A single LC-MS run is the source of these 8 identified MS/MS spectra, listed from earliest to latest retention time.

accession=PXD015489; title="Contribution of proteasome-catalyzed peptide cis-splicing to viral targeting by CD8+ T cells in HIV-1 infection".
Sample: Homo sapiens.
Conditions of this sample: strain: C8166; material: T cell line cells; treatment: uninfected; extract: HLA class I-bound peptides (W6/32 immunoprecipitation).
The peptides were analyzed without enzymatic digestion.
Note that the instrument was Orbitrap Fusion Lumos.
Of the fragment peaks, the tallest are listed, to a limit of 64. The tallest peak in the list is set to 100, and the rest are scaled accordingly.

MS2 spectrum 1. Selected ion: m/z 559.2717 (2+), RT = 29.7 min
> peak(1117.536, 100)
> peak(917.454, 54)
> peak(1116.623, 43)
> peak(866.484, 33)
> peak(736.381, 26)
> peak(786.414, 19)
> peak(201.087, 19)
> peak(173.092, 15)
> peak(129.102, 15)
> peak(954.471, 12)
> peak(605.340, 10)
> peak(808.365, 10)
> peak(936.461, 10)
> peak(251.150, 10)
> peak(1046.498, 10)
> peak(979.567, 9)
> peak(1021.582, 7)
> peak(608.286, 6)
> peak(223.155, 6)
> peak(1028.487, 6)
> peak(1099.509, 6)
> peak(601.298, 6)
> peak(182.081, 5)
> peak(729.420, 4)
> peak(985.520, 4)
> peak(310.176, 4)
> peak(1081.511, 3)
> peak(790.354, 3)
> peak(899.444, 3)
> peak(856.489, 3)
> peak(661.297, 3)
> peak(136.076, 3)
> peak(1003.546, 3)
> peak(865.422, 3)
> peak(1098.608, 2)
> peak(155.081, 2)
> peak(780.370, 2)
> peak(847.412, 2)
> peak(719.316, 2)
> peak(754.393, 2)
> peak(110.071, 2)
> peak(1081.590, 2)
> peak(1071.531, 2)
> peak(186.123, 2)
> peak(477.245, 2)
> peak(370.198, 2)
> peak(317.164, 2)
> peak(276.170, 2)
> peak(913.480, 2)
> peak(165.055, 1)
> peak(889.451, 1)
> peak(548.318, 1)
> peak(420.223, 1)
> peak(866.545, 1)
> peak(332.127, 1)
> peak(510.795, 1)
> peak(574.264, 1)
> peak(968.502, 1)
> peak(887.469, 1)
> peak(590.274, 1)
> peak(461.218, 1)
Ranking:
* AEMGKGSFKY: 0.99
Mass error: +1.3 ppm
Measured neutral mass: 1116.529 Da
Ion assignments: 136.08: imm. Y, 173.09: a2, 182.08: y1, 201.09: b2, 310.18: y2, 317.16: MGK internal, 332.13: b3, 420.22: KGSF internal, 574.26: b6, 601.30: y5, 661.30: b7, 780.37: a8, 786.41: y7, 790.35: b8-H2O, 808.37: b8, 899.44: y8-H2O, 917.45: y8, 936.46: b9, 1028.49: y9-H2O, 1046.50: y9, 1117.54: p

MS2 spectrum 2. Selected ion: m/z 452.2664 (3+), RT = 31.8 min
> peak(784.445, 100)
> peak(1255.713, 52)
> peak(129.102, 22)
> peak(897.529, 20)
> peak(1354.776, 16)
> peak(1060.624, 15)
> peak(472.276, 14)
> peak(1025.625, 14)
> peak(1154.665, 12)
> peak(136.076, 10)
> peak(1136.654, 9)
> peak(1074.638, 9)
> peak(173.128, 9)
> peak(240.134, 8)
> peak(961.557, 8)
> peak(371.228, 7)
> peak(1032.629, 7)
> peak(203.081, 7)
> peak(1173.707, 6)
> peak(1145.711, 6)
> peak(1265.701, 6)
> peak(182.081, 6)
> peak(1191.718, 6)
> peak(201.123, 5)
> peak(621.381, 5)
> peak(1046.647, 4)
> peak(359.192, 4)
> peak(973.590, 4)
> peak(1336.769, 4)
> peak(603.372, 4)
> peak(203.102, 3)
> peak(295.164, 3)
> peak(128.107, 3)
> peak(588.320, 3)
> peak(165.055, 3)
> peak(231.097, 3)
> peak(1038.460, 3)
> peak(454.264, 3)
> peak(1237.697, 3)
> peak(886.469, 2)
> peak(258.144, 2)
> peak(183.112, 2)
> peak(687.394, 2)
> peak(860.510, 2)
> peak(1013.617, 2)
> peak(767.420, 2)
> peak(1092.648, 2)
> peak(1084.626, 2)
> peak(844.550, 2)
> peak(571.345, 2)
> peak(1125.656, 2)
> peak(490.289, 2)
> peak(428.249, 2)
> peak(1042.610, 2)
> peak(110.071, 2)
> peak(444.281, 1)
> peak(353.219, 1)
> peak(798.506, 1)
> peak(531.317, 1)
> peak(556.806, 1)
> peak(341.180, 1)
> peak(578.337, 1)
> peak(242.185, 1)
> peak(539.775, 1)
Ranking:
* VTEKIPVRHLY: 0.99
Mass error: +0.4 ppm
Source protein: Heterogeneous nuclear ribonucleoprotein U (HNRNPU, Q00839)
Position in protein: 340-350
Measured neutral mass: 1353.777 Da
Ion assignments: 110.07: imm. H, 136.08: imm. Y, 173.13: a2, 182.08: y1, 183.11: b2-H2O, 201.12: b2, 203.10: TE-CO internal, 231.10: TE internal, 240.13: EK-H2O internal, 242.19: KI internal, 258.14: EK internal, 295.16: y2, 341.18: TEK-H2O internal, 353.22: EKI-H2O internal, 359.19: TEK internal, 371.23: EKI internal, 472.28: TEKI internal, 490.29: PVRH internal, 571.35: b5, 588.32: y4, 603.37: PVRHL internal, 687.39: y5, 767.42: y6-NH3, 784.45: y6, 897.53: y7, 1025.63: y8, 1032.63: a9, 1042.61: b9-H2O, 1060.62: b9, 1136.65: y9-H2O, 1145.71: a10, 1154.67: y9, 1173.71: b10, 1237.70: y10-H2O, 1255.71: y10, 1354.78: p

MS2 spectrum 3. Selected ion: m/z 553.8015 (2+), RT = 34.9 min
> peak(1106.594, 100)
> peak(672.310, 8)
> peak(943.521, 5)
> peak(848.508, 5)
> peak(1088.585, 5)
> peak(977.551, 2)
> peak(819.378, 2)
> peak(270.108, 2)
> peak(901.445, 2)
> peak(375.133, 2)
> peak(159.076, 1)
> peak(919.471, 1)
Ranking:
* EEARRLLGY: 0.90
Mass error: +0.4 ppm
Source protein: Pre-mRNA-splicing factor ISY1 homolog (ISY1, Q9ULR0)
Position in protein: 277-285
Measured neutral mass: 1105.588 Da
Ion assignments: 848.51: y7, 977.55: y8, 1106.59: p

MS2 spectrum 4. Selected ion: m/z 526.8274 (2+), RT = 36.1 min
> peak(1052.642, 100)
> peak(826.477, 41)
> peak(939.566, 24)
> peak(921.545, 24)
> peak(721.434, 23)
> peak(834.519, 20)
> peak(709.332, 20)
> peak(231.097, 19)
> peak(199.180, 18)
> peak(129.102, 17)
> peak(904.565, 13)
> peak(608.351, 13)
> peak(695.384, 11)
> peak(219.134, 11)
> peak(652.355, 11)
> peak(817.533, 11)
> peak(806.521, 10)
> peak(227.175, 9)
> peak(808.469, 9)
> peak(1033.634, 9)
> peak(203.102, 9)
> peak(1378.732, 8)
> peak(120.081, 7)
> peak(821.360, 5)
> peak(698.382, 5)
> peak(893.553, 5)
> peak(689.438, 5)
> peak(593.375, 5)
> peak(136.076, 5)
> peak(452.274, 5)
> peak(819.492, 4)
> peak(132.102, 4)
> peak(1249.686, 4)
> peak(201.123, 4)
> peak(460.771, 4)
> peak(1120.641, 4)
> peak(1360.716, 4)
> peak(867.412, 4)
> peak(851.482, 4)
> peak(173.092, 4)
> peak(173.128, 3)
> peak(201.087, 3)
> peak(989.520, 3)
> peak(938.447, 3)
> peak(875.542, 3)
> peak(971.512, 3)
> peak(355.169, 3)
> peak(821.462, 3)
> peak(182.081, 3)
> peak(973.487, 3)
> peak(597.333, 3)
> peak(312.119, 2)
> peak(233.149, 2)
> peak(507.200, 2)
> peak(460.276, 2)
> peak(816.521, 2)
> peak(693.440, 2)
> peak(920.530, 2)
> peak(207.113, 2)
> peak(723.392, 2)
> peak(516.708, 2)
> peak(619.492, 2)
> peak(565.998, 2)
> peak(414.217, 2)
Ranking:
* LLKTHQLSL: 0.99
Mass error: +1.2 ppm
Source protein: PCI domain-containing protein 2 (PCID2, Q5JVF3)
Position in protein: 332-340
Measured neutral mass: 1051.640 Da
Ion assignments: 132.10: y1, 199.18: a2, 201.12: y2-H2O, 219.13: y2, 227.18: b2, 452.27: b8-H2O^2, 460.28: y4, 593.38: b5, 597.33: y5, 693.44: a6, 698.38: y6, 721.43: b6, 806.52: a7, 808.47: y7-H2O, 826.48: y7, 834.52: b7, 893.55: a8, 921.55: b8, 939.57: y8, 1052.64: p

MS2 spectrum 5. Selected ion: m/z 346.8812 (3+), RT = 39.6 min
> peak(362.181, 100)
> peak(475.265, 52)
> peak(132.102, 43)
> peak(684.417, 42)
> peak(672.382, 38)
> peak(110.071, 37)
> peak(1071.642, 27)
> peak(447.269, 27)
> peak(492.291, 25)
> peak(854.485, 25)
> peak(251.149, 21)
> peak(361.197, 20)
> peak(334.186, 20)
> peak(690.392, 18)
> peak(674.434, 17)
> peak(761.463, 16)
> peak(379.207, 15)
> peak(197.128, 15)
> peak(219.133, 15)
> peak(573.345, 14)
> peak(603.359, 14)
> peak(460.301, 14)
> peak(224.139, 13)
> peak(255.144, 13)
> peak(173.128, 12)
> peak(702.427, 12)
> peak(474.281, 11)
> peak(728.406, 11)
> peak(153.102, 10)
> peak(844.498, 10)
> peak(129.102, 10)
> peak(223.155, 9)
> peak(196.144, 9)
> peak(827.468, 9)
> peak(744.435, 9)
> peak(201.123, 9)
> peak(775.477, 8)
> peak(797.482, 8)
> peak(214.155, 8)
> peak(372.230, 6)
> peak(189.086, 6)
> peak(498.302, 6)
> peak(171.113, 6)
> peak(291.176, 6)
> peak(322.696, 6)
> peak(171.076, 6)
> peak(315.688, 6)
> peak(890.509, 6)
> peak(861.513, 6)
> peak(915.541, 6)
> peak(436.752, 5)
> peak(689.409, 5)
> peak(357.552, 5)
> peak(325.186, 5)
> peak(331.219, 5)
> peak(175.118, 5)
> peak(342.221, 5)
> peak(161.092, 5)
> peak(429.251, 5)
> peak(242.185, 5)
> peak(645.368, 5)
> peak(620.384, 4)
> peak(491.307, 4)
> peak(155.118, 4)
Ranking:
* QLHIKVTSL: 0.99
Mass error: -1.5 ppm
Source protein: Nuclear pore complex protein Nup98-Nup96 (NUP98, P52948)
Position in protein: 1718-1726
Measured neutral mass: 1037.622 Da
Ion assignments: 110.07: imm. H, 132.10: y1, 161.09: TS-CO internal, 171.08: TS-H2O internal, 189.09: TS internal, 201.12: y2-H2O, 214.16: a2, 219.13: y2, 223.16: LH-CO internal, 224.14: b2-H2O, 242.19: IK internal, 251.15: LH internal, 361.20: b3-H2O, 362.18: b3-NH3, 379.21: b3, 447.27: y8-NH3^2, 474.28: b4-H2O, 475.27: b4-NH3, 492.29: b4, 603.36: b5-NH3, 620.38: b5, 702.43: b6-NH3, 797.48: y7, 890.51: b8-NH3

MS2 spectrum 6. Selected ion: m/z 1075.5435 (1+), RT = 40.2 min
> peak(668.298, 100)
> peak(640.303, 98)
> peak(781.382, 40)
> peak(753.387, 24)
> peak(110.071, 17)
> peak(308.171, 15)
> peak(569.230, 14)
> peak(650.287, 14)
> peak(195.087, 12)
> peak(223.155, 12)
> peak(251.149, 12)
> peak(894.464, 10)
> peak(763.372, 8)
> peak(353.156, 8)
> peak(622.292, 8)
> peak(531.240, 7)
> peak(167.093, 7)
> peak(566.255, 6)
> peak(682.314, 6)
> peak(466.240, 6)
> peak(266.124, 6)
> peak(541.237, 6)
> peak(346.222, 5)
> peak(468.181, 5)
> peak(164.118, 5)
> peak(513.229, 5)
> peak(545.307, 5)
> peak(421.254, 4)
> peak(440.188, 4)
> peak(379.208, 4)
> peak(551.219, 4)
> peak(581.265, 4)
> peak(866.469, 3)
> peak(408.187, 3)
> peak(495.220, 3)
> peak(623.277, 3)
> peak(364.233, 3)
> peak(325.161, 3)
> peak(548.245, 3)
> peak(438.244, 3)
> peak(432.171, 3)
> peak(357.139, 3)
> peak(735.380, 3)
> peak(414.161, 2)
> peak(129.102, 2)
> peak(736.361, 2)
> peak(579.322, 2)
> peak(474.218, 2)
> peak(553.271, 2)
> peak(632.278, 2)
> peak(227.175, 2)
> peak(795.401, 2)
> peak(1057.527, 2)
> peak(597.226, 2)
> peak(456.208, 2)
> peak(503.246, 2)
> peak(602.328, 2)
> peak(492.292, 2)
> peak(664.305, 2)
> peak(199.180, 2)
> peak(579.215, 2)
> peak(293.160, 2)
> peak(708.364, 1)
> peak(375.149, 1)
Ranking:
* SESLNHLLY: 0.99
Mass error: +1.5 ppm
Source protein: DNA-dependent protein kinase catalytic subunit (PRKDC, P78527)
Position in protein: 557-565
Measured neutral mass: 1074.536 Da
Ion assignments: 110.07: imm. H, 364.23: HLL internal, 503.25: a5, 513.23: b5-H2O, 531.24: b5, 545.31: y4, 640.30: a6, 650.29: b6-H2O, 668.30: b6, 753.39: a7, 763.37: b7-H2O, 781.38: b7, 866.47: a8, 894.46: b8, 1057.53: p-H2O

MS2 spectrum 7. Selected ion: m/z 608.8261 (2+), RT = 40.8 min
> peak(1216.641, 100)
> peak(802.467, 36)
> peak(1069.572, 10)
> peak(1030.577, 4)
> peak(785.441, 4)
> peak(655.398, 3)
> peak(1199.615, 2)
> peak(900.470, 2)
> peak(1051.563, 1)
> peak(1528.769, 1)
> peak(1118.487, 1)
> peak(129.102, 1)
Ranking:
* GEIDPLNRRF: 0.90
Mass error: +1.3 ppm
Measured neutral mass: 1215.638 Da
Ion assignments: 785.44: y6-NH3, 802.47: y6, 900.47: y7-NH3, 1030.58: y8, 1051.56: b9, 1216.64: p

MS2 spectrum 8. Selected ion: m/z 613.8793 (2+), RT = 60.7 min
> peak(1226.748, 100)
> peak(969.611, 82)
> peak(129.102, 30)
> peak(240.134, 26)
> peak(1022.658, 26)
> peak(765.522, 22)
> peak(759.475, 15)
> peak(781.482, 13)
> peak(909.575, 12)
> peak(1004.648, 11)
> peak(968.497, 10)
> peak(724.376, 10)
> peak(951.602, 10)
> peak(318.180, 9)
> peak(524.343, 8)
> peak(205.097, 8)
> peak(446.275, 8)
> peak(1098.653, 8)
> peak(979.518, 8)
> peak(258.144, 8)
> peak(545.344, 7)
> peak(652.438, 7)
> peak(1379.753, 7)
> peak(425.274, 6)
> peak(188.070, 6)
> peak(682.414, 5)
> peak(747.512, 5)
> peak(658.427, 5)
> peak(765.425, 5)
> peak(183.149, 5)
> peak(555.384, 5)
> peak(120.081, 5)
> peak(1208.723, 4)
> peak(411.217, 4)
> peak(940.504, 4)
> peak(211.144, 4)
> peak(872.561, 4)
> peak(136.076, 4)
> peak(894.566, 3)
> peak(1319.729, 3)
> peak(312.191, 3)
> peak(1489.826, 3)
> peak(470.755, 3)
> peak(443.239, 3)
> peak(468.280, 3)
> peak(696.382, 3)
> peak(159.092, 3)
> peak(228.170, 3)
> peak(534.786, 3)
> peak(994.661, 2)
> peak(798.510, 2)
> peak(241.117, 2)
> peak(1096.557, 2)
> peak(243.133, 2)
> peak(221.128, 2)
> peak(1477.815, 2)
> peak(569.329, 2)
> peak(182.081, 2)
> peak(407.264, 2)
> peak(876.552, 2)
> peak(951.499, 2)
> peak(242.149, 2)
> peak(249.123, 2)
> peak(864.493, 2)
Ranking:
* KEPLTIVKLW: 0.99
Mass error: +0.5 ppm
Source protein: tRNA-splicing endonuclease subunit Sen2 (TSEN2, Q8NCE0)
Position in protein: 320-329
Measured neutral mass: 1225.744 Da
Ion assignments: 159.09: imm. W, 183.15: PL-CO internal, 205.10: y1, 211.14: PL internal, 228.17: VK internal, 240.13: b2-H2O, 241.12: b2-NH3, 258.14: b2, 312.19: PLT internal, 318.18: y2, 425.27: PLTI internal, 446.28: y3, 468.28: b4, 524.34: PLTIV internal, 545.34: y4, 569.33: b5, 652.44: PLTIVK internal, 658.43: y5, 682.41: b6, 759.48: y6, 781.48: b7, 872.56: y7, 909.58: b8, 951.60: y8-H2O, 969.61: y8, 994.66: a9, 1004.65: b9-H2O, 1022.66: b9, 1098.65: y9, 1226.75: p